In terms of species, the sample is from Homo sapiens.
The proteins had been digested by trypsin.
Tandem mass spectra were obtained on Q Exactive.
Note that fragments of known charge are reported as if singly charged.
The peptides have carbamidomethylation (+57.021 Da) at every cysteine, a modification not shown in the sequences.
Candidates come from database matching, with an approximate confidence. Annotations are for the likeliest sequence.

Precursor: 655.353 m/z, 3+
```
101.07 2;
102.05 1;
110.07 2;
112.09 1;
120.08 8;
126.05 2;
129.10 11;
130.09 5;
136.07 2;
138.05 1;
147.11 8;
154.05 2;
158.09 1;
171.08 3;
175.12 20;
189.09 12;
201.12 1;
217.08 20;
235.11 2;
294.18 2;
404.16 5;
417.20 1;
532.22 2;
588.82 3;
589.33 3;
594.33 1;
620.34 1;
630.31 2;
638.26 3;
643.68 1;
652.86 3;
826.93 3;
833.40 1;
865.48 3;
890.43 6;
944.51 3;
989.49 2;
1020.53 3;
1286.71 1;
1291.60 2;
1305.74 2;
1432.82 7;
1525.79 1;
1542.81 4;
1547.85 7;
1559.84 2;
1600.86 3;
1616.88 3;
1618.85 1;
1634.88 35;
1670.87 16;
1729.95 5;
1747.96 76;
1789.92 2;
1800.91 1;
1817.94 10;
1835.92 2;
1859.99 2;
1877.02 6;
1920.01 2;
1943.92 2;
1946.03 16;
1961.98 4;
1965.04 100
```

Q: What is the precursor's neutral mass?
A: 1963.037 Da, where the mass equals 3 times (m/z − 1.00728).

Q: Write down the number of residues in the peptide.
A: Length: 17 residues.

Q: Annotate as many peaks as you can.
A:
147.11 y1
294.18 y2
594.33 y5
1020.53 y9
588.82 y10++
652.86 y11++
1432.82 y12
1547.85 y13
1634.88 y14
1747.96 y15
1877.02 y16
217.08 b2
417.20 b4
532.22 b5
944.51 b8
1542.81 b14
1670.87 b15
1817.94 b16
129.10 y1-H2O
130.09 y1-NH3
1286.71 y11-H2O
1616.88 y14-H2O
1729.95 y15-H2O
865.48 y15-H2O++
1859.99 y16-NH3
1525.79 b14-NH3
826.93 b15-H2O++
1800.91 b16-NH3
189.09 a2
201.12 internal-LS
101.07 imm(Q)
102.05 imm(E)
112.09 imm(R-NH3)
120.08 imm(F)

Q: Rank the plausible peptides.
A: SELSDKKRPETVATQFK, high, 99%